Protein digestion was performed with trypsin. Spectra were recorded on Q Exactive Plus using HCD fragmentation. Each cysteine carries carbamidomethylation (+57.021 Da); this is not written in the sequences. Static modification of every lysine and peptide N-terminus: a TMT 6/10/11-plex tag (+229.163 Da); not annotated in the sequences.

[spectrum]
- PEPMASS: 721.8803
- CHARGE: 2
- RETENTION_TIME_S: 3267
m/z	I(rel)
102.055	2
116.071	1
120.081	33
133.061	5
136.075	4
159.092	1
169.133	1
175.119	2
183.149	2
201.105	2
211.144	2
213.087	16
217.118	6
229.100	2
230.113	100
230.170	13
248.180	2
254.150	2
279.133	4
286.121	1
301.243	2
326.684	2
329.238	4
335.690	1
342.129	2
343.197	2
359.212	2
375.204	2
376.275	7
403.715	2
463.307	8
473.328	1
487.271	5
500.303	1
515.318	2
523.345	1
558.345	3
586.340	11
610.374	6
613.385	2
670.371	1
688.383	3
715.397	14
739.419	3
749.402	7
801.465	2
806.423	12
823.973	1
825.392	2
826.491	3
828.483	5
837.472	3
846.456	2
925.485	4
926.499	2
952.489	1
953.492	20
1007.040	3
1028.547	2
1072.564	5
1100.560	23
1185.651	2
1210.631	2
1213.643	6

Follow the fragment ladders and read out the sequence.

The neutral mass is 1441.746 Da for the 2+ precursor at m/z 721.8803.

y ladder, starting at 19.018 for water plus a proton, read from the C-terminus:
y1 133.061: +114.043 = N
y2 230.113: +97.052 = P
y3 343.197: +113.084 = L/I
The whole peptide (MH+) lies 1099.56 above the last y ion, matching residues left unassigned

Stepping through the b ions from the N-terminus, beginning from a proton (1.007):
b1 359.212: +358.205 = E with the terminal +229.16
b2 487.271: +128.059 = Q
b3 586.340: +99.069 = V
b4 749.402: +163.062 = Y
b5 806.423: +57.021 = G
b6 953.492: +147.069 = F
b7 1100.560: +147.068 = F
b8 1213.643: +113.083 = L/I
From the last b ion to the whole peptide (MH+, less water): 211.10 = tentatively N + P, order unknown

matched_peptide = EQVYGFFIPN; calculated_mass = 1441.744 Da. The masses do not tell L from I, so that choice is not read from the ladders.

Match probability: 0.99
Labelled peaks: {"230.113": "y2", "120.081": "immonium F", "1100.560": "b7", "953.492": "b6", "213.087": "y2-17", "230.170": "whole tag", "806.423": "b5", "586.340": "b3", "749.402": "b4", "1213.643": "b8", "1072.564": "a7", "133.061": "y1", "487.271": "b2", "136.075": "immonium Y", "558.345": "a3", "343.197": "y3", "359.212": "b1", "183.149": "internal IP-28", "1185.651": "a8", "211.144": "internal IP", "102.055": "immonium E"}